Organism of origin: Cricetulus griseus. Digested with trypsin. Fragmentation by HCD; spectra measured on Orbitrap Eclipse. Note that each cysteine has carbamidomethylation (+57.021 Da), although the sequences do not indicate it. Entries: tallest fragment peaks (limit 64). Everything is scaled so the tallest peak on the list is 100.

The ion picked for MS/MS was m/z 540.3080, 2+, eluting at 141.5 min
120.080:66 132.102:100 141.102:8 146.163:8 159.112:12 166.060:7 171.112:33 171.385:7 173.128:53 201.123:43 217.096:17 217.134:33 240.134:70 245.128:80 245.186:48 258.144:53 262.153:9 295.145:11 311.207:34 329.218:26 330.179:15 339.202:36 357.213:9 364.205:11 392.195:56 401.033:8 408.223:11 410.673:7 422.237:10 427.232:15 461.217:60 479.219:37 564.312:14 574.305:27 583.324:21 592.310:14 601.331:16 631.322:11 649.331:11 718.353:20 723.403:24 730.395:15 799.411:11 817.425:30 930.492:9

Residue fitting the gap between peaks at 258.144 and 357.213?
It works out to 99.069, which fits valine (V) (residue mass 99.068).

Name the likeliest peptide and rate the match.
1. LGSVPFFSLL	firm, 99%

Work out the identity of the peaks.
y1 (132.102), y2 (245.186), y6 (723.403), b2 (171.112), b3 (258.144), b4 (357.213), b6 (601.331), b3-H2O (240.134), b4-H2O (339.202), b6-H2O (583.324), b7-H2O (730.395), b8-H2O (817.425), b9-H2O (930.492), a4 (329.218), internal SL-CO (173.128), internal SL (201.123), internal PF-CO (217.134), internal PF (245.128), internal FF (295.145), internal PFF (392.195), internal PFFSL (592.310), imm F (120.080)

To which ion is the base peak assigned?
The peak at m/z 132.102 is y1: the last residue (L), charge 1+.

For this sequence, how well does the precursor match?
The error is -4.5 ppm, given a calculated m/z of 540.3104.

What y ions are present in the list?
y1, y2 and y6.

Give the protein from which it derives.
Adenine phosphoribosyltransferase (APRT, P47952), residues 168 to 177; number of other genes with the same peptide: 1.